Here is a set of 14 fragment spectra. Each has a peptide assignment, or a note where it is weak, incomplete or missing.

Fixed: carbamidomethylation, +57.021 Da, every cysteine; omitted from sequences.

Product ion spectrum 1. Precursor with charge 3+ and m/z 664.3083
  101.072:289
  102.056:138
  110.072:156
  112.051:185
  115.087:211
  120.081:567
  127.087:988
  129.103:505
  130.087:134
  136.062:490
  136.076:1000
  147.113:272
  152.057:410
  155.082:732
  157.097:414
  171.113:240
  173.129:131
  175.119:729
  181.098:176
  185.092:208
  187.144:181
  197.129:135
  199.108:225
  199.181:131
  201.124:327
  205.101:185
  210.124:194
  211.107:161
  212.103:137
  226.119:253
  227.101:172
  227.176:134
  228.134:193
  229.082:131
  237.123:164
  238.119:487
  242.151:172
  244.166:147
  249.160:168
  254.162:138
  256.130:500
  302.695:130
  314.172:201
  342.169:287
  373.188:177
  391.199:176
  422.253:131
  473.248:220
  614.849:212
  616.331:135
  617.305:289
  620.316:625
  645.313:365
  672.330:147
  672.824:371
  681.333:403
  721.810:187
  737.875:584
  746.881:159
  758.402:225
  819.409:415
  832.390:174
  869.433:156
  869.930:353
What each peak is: 175.12: y1 | 473.25: y5 | 620.32: y6 | 155.08: b2 | 256.13: b3 | 617.31: y12-98^2 | 681.33: y13-98^2 | 721.81: y13-17^2 | 737.88: y14-98^2 | 819.41: y15-98^2 | 869.93: y16-98^2 | 238.12: b3-18 | 127.09: a2 | 228.13: a3 | 157.10: internal-PS-28 | 171.11: internal-PT-28 | 181.10: internal-PT-18 | 185.09: internal-PS | 199.11: internal-PT | 212.10: internal-GGP | 242.15: internal-IQ | 101.07: Q immonium | 120.08: F immonium | 136.08: Y immonium
Candidate sequences:
* GPTYIQS[Phospho]VSRSDFGGPSR	50%
* GPTYIQSVSRS[Phospho]DFGGPSR	25%
* GPTYIQSVS[Phospho]RSDFGGPSR	15%

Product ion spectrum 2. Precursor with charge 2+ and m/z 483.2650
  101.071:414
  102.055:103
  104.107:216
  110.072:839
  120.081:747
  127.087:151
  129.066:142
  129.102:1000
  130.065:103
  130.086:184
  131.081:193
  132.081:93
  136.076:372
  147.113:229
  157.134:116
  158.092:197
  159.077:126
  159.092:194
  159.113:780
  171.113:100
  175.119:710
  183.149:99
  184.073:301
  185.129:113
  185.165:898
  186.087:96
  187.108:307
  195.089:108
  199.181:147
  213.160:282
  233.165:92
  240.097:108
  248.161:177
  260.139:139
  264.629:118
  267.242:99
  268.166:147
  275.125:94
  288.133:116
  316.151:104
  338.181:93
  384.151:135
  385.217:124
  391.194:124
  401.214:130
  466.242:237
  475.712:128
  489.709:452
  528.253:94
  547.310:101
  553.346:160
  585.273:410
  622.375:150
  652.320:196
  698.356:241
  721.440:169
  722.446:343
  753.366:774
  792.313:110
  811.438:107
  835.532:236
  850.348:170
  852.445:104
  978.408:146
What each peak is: 175.12: y1 | 338.18: y2 | 466.24: y3 | 652.32: y4 | 753.37: y5 | 852.45: y6 | 213.16: b2 | 158.09: y1-17 | 185.17: a2 | 101.07: Q immonium | 136.08: Y immonium | 159.09: W immonium
Candidate sequences:
* LVTWQYR	99%
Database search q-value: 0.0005

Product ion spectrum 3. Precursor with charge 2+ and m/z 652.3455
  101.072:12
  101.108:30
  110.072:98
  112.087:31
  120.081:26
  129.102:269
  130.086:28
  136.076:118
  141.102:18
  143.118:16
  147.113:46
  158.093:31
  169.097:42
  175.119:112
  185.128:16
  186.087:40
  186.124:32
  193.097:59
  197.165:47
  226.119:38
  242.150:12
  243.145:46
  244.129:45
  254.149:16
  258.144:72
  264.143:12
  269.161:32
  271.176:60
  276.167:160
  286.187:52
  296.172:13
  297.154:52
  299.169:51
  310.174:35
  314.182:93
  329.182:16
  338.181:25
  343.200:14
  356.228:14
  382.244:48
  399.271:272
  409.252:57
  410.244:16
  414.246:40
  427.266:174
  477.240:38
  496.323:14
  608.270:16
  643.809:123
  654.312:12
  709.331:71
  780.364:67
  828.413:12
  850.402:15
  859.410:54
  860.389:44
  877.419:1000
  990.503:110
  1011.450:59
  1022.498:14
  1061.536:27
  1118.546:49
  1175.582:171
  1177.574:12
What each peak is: 175.12: y1 | 477.24: y5 | 709.33: y7 | 780.36: y8 | 877.42: y9 | 990.50: y10 | 1061.54: y11 | 1175.58: y13 | 186.12: b2 | 243.15: b3 | 314.18: b4 | 427.27: b5 | 158.09: y1-17 | 859.41: y9-18 | 860.39: y9-17 | 169.10: b2-17 | 226.12: b3-17 | 296.17: b4-18 | 297.15: b4-17 | 409.25: b5-18 | 410.24: b5-17 | 101.11: a1 | 286.19: a4 | 399.27: a5 | 185.13: internal-AL | 186.09: internal-GGA | 242.15: internal-GAL | 299.17: internal-GGAL | 112.09: R-17 immonium
Candidate sequences:
* KGGALPATMSGASR	99%
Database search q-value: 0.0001

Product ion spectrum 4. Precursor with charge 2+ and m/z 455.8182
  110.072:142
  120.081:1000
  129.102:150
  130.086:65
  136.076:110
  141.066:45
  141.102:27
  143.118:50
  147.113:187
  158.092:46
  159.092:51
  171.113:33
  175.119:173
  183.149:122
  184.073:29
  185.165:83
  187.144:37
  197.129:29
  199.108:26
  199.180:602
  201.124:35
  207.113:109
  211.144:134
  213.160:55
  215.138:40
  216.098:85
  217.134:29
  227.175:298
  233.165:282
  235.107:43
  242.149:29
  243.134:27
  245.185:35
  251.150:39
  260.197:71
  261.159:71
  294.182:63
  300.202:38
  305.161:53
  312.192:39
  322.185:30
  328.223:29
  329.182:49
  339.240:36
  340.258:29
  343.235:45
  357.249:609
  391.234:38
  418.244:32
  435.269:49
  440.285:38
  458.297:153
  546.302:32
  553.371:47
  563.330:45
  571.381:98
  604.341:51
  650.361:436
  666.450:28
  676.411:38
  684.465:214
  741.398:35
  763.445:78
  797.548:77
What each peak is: 147.11: y1 | 260.20: y2 | 357.25: y3 | 458.30: y4 | 571.38: y5 | 684.47: y6 | 797.55: y7 | 227.18: b2 | 340.26: b3 | 129.10: y1-18 | 130.09: y1-17 | 339.24: y3-18 | 440.29: y4-18 | 553.37: y5-18 | 666.45: y6-18 | 199.18: a2 | 294.18: internal-LTP-18 | 312.19: internal-LTP | 328.22: internal-ILT
Candidate sequences:
* ILILTPLK	99%
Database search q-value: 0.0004

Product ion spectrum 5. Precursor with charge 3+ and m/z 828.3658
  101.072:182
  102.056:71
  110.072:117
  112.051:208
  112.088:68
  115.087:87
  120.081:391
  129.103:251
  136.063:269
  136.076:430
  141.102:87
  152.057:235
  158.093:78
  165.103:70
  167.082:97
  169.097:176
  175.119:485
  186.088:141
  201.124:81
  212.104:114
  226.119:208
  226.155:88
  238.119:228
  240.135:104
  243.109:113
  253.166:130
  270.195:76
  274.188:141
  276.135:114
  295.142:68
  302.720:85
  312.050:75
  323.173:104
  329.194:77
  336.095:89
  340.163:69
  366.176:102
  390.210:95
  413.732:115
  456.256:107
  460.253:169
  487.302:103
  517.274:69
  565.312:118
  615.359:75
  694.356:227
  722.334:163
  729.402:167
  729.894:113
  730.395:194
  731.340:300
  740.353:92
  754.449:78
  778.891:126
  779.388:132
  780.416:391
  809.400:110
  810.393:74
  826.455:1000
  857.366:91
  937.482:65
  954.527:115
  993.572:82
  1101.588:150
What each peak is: 175.12: y1 | 487.30: y4 | 615.36: y5 | 729.40: y6 | 826.46: y7 | 413.73: y7^2 | 954.53: y8 | 1101.59: y9 | 740.35: y19^3 | 336.10: b3 | 158.09: y1-17 | 270.20: y2-18 | 937.48: y8-17 | 167.08: b2-98 | 238.12: b3-98 | 366.18: b4-98 | 857.37: b8-98 | 340.16: internal-QPN | 101.07: Q immonium | 112.09: R-17 immonium | 120.08: F immonium
Candidate sequences:
* S[Phospho]PAQS[Phospho]PQVNQGQFQPNQAQIR	99%
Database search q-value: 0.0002

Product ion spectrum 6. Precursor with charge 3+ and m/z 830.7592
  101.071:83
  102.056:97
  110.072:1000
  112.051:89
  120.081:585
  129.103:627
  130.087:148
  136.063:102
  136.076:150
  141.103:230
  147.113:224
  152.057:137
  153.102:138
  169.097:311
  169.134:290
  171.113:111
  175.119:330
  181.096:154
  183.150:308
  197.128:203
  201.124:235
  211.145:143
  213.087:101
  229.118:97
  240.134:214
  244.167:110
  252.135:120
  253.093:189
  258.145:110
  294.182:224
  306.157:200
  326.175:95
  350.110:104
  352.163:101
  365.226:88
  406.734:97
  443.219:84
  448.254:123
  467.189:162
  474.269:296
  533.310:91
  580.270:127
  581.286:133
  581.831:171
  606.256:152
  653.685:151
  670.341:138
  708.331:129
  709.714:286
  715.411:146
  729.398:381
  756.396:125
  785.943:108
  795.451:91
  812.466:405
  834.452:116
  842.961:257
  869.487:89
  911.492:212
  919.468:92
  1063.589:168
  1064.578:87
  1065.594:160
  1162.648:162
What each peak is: 147.11: y1 | 869.49: y7 | 1065.59: y9 | 533.31: y9^2 | 1162.65: y10 | 581.83: y10^2 | 352.16: b3 | 467.19: b4 | 580.27: b5 | 708.33: b6 | 129.10: y1-18 | 130.09: y1-17 | 919.47: b8-18 | 294.18: internal-PPV | 101.07: Q immonium | 110.07: H immonium | 120.08: F immonium | 136.08: Y immonium
Candidate sequences:
* VDHDLQKTPIT[Phospho]PPVAYLDFLK	50%
* VDHDLQKT[Phospho]PITPPVAYLDFLK	40%

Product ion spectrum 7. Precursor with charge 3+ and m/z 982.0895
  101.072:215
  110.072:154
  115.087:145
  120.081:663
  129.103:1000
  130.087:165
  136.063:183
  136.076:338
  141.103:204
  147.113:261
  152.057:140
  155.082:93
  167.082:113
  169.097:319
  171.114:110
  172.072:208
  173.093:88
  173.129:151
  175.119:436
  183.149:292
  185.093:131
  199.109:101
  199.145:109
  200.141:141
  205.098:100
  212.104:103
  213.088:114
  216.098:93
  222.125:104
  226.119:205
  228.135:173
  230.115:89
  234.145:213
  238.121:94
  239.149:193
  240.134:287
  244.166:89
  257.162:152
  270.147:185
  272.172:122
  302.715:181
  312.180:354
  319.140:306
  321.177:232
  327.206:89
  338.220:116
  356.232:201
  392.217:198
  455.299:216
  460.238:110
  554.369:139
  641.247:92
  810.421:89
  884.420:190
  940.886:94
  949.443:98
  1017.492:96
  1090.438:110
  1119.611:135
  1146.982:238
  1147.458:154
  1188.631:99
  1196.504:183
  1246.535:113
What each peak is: 147.11: y1 | 234.15: y2 | 321.18: y3 | 392.22: y4 | 940.89: y16^2 | 257.16: b2 | 356.23: b3 | 455.30: b4 | 554.37: b5 | 129.10: y1-18 | 130.09: y1-17 | 1146.98: y20-98^2 | 1196.50: y21-98^2 | 239.15: b2-18 | 240.13: b2-17 | 120.08: b2-18^2 | 338.22: b3-18 | 1090.44: b18-17^2 | 949.44: parent-98^3 | 327.21: internal-QVV | 101.07: Q immonium
Candidate sequences:
* KQVVVLS[Phospho]DDDDDDEEEREEQVASSK	90%
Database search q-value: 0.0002

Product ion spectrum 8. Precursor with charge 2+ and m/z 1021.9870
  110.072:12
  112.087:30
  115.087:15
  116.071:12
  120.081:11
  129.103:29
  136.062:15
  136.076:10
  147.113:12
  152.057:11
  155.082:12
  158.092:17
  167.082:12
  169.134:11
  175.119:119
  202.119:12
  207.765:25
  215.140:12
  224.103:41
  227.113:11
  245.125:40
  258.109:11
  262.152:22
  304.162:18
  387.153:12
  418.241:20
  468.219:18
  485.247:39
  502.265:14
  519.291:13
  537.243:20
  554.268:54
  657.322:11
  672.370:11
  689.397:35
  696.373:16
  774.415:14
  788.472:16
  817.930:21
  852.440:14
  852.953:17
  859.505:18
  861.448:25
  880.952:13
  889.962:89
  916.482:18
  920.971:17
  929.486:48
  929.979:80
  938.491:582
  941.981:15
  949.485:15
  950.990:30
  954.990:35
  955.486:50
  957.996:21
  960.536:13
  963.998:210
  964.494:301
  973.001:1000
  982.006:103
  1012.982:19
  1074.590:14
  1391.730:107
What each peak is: 175.12: y1 | 262.15: y2 | 418.24: y4 | 519.29: y5 | 689.40: y7 | 788.47: y8 | 859.51: y9 | 960.54: y10 | 1074.59: y11 | 1391.73: y14 | 696.37: y14^2 | 774.42: y15^2 | 817.93: y16^2 | 861.45: y17^2 | 889.96: y18^2 | 938.49: y19^2 | 158.09: y1-17 | 245.13: y2-17 | 502.27: y5-17 | 672.37: y7-17 | 852.44: y17-18^2 | 852.95: y17-17^2 | 880.95: y18-18^2 | 929.49: y19-18^2 | 929.98: y19-17^2 | 167.08: b2-98 | 224.10: b3-98 | 554.27: b6-98 | 657.32: b14-98^2 | 973.00: parent-98^2 | 1012.98: parent-18^2 | 155.08: internal-PG | 215.14: internal-LT | 485.25: internal-PGSSR | 112.09: R-17 immonium | 136.08: Y immonium
Candidate sequences:
* S[Phospho]PGSSRPGYNTAVGLTGVSR	99%

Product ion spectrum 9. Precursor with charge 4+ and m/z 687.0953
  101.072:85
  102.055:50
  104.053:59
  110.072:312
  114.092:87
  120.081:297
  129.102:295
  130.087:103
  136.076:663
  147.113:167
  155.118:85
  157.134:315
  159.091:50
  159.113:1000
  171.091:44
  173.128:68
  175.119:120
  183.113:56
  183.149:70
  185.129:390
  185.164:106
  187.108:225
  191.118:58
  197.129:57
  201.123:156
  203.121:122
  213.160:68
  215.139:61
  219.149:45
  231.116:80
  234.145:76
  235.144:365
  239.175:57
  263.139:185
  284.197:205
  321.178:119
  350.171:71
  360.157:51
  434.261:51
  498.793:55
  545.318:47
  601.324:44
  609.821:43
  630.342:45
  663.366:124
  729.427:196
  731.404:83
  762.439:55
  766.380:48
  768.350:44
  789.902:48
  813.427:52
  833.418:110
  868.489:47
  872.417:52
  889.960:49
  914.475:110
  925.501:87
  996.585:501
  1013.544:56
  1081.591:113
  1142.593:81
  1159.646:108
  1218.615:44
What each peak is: 147.11: y1 | 234.15: y2 | 321.18: y3 | 434.26: y4 | 663.37: y7 | 762.44: y8 | 925.50: y9 | 1081.59: y11 | 766.38: y22^3 | 187.11: b2 | 350.17: b3 | 129.10: y1-18 | 130.09: y1-17 | 159.11: a2 | 157.13: internal-AL-28 | 173.13: internal-LS-28 | 183.11: internal-LS-18 | 185.13: internal-AL | 201.12: internal-LS | 203.12: internal-VM-28 | 231.12: internal-VM | 235.14: internal-VY-28 | 263.14: internal-VY | 101.07: Q immonium | 104.05: M immonium | 110.07: H immonium | 120.08: F immonium | 136.08: Y immonium
Candidate sequences:
* SVYVFAGSKDDQVMHGVYVGTALSSK	90%
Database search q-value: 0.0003

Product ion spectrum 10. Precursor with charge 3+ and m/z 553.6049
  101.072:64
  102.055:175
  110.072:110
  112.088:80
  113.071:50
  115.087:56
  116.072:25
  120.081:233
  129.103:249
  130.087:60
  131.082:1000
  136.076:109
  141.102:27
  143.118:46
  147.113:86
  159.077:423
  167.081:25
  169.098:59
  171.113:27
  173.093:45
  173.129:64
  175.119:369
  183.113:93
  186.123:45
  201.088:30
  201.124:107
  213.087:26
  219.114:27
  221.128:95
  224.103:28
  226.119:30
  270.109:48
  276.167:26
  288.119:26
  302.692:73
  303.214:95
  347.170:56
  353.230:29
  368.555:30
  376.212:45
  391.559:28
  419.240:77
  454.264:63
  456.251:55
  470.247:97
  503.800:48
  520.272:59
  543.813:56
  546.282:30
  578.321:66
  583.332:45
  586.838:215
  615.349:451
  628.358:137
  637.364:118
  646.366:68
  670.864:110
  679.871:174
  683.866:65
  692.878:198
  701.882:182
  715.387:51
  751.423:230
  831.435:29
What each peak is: 175.12: y1 | 276.17: y2 | 470.25: y4 | 583.33: y5 | 751.42: y7 | 376.21: y7^2 | 454.26: y8^2 | 503.80: y9^2 | 159.08: b2 | 288.12: b3 | 543.81: y10-17^2 | 586.84: y11-98^2 | 637.36: y12-98^2 | 701.88: y13-98^2 | 270.11: b3-18 | 131.08: a2 | 141.10: internal-PA-28 | 143.12: internal-LG-28 | 169.10: internal-PA | 171.11: internal-LG | 173.09: internal-AE-28 | 201.09: internal-AE | 353.23: internal-PVR | 102.06: E immonium | 110.07: H immonium | 112.09: R-17 immonium
Candidate sequences:
* SAETS[Phospho]PVRPALGHTR	98%

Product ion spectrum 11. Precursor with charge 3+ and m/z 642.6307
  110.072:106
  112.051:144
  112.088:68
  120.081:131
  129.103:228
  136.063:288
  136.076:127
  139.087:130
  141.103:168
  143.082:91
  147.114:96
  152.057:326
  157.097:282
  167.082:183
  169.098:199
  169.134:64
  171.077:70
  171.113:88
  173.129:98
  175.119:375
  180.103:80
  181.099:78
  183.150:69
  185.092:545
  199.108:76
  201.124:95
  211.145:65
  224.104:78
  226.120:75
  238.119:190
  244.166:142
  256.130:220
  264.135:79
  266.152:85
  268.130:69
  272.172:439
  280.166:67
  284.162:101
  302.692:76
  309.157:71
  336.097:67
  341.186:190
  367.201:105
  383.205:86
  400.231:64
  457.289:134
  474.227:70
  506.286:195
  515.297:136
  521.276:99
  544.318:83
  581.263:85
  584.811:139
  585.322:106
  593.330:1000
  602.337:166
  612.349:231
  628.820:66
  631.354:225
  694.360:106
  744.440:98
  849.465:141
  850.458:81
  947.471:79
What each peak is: 175.12: y1 | 457.29: y4 | 544.32: y5 | 631.35: y6 | 744.44: y7 | 336.10: b3 | 506.29: y10-98^2 | 167.08: b2-98 | 238.12: b3-98 | 521.28: b6-98 | 112.09: R-17 immonium
Candidate sequences:
* S[Phospho]PAPSVPTS[Phospho]PTLSSPGKR	30%
* SPAPSVPT[Phospho]S[Phospho]PTLSSPGKR	30%
* SPAPS[Phospho]VPTS[Phospho]PTLSSPGKR	25%

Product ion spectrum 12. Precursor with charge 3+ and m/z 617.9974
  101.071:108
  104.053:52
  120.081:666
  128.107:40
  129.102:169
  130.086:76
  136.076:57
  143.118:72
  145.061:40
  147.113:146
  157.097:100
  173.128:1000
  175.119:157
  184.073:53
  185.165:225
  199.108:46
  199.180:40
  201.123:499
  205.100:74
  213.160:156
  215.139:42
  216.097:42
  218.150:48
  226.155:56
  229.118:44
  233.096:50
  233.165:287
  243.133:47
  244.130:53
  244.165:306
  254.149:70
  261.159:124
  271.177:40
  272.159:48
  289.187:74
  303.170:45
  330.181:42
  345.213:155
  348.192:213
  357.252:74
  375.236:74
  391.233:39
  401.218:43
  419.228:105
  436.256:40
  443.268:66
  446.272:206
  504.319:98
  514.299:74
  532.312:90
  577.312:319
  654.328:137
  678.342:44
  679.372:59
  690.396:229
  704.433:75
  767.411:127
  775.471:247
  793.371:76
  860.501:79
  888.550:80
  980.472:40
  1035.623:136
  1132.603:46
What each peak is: 147.11: y1 | 218.15: y2 | 289.19: y3 | 436.26: y4 | 654.33: y6 | 767.41: y7 | 213.16: b2 | 129.10: y1-18 | 130.09: y1-17 | 201.12: y2-17 | 271.18: y3-18 | 272.16: y3-17 | 419.23: y4-17 | 185.17: a2 | 216.10: internal-GTG | 104.05: M immonium | 120.08: F immonium
Candidate sequences:
* IVLDVGCGTGILSMFAAK	90%
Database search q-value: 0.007

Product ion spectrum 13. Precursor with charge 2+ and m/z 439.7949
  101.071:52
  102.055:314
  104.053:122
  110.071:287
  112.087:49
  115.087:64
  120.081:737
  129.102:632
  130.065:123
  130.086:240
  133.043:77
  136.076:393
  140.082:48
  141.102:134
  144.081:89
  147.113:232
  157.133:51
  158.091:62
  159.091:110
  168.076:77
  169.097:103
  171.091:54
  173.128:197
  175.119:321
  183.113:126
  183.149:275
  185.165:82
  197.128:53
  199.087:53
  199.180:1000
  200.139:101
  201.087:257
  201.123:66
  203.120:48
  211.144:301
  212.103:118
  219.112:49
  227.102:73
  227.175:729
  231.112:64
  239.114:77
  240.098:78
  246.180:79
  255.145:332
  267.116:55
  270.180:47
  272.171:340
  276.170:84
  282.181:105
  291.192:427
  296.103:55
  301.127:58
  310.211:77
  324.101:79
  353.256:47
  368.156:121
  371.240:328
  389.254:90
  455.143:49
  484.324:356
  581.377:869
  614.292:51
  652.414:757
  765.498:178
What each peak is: 175.12: y1 | 272.17: y2 | 371.24: y3 | 484.32: y4 | 581.38: y5 | 291.19: y5^2 | 652.41: y6 | 765.50: y7 | 227.18: b2 | 158.09: y1-17 | 255.15: y2-17 | 199.18: a2 | 141.10: internal-AP-28 | 169.10: internal-AP | 183.15: internal-PL-28 | 197.13: internal-VP | 211.14: internal-PL | 282.18: internal-LAP | 310.21: internal-PLV | 112.09: R-17 immonium
Candidate sequences:
* ILAPLVPR	99%
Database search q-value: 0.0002

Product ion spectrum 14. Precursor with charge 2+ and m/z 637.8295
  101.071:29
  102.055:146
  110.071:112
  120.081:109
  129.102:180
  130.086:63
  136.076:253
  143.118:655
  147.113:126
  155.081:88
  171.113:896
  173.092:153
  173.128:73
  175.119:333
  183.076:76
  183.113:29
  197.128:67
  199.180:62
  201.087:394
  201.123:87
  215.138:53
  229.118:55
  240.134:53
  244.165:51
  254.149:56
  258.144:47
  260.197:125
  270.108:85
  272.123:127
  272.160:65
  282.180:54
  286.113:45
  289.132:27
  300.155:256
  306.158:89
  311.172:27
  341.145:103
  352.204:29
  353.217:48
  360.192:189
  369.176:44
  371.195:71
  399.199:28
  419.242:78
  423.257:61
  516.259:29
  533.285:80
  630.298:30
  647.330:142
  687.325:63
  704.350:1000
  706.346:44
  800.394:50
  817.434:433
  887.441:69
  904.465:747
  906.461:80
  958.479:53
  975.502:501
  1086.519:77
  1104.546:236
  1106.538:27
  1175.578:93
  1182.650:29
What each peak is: 175.12: y1 | 306.16: y2 | 419.24: y3 | 533.29: y4 | 647.33: y5 | 704.35: y6 | 817.43: y7 | 904.47: y8 | 975.50: y9 | 1104.55: y10 | 1175.58: y11 | 171.11: b2 | 300.16: b3 | 371.20: b4 | 289.13: y2-17 | 516.26: y4-17 | 630.30: y5-17 | 687.33: y6-17 | 887.44: y8-17 | 958.48: y9-17 | 143.12: a2 | 272.16: a3 | 173.09: internal-AE-28 | 173.13: internal-SL-28 | 183.08: internal-AE-18 | 183.11: internal-SL-18 | 201.09: internal-AE | 201.12: internal-SL | 240.13: internal-SLG-18 | 258.14: internal-SLG | 272.12: internal-AEA | 286.11: internal-GNN | 399.20: internal-LGNN | 102.06: E immonium
Candidate sequences:
* VAEASLGNNLMR	99%
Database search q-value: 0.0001

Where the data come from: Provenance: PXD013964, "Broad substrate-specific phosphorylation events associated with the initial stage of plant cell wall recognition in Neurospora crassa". Species: Neurospora crassa. Proteolysis was carried out with trypsin. The instrument used was Q Exactive.